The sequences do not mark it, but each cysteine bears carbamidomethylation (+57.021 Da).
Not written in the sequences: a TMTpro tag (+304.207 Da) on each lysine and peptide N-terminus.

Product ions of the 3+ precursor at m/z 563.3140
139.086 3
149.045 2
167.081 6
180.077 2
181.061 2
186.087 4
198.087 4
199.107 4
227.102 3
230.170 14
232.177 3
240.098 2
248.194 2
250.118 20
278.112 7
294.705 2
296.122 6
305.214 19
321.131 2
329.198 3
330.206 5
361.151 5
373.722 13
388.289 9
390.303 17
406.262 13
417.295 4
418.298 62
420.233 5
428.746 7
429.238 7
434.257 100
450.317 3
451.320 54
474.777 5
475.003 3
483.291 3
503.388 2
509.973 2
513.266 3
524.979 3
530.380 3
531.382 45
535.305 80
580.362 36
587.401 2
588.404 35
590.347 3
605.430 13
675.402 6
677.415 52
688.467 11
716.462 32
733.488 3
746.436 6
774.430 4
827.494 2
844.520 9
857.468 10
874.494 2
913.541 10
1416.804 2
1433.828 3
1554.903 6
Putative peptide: ILGQQS(ph)PEK [firm]
Elemental formula: C59[13C]14H125N14[15N]4O24P
Monoisotopic mass: 1686.9203 Da
Precursor error: -0.1 ppm
Share of listed intensity explained: 52%
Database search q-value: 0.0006
Species: Mus musculus
Observed mass: 1686.920 Da
Residues whose order the peaks leave open: none
Fragment ions:
139.086 3 unknown
149.045 2 unknown
167.081 6 unknown
180.077 2 unknown
181.061 2 unknown
186.087 4 int GQ
198.087 4 unknown
199.107 4 int PE-CO
227.102 3 int PE
230.170 14 unknown
232.177 3 unknown
240.098 2 unknown
248.194 2 unknown
250.118 20 unknown
278.112 7 unknown
294.705 2 unknown
296.122 6 unknown
305.214 19 whole tag
321.131 2 unknown
329.198 3 unknown
330.206 5 y_3-H2O²⁺
361.151 5 unknown
373.722 13 y_4-H3PO4²⁺
388.289 9 unknown
390.303 17 a_1
406.262 13 unknown
417.295 4 unknown
418.298 62 b_1
420.233 5 unknown
428.746 7 unknown
429.238 7 unknown
434.257 100 unknown
450.317 3 unknown
451.320 54 y_1
474.777 5 unknown
475.003 3 unknown
483.291 3 unknown
503.388 2 a_2
509.973 2 unknown
513.266 3 unknown
524.979 3 unknown
530.380 3 unknown
531.382 45 b_2
535.305 80 unknown
580.362 36 y_2
587.401 2 unknown
588.404 35 b_3
590.347 3 unknown
605.430 13 unknown
675.402 6 unknown
677.415 52 y_3
688.467 11 a_4
716.462 32 b_4
733.488 3 unknown
746.436 6 y_4-H3PO4
774.430 4 unknown
827.494 2 b_5-NH3
844.520 9 b_5
857.468 10 unknown
874.494 2 y_5-H3PO4
913.541 10 b_6-H3PO4
1416.804 2 unknown
1433.828 3 unknown
1554.903 6 unknown

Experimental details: This sample is of Mus musculus origin. Sample conditions: material: chondrocytes; extract: phosphopeptide enriched (Fe-NTA); fraction: 04. Proteins were digested with trypsin. Instrument: Orbitrap Fusion Lumos.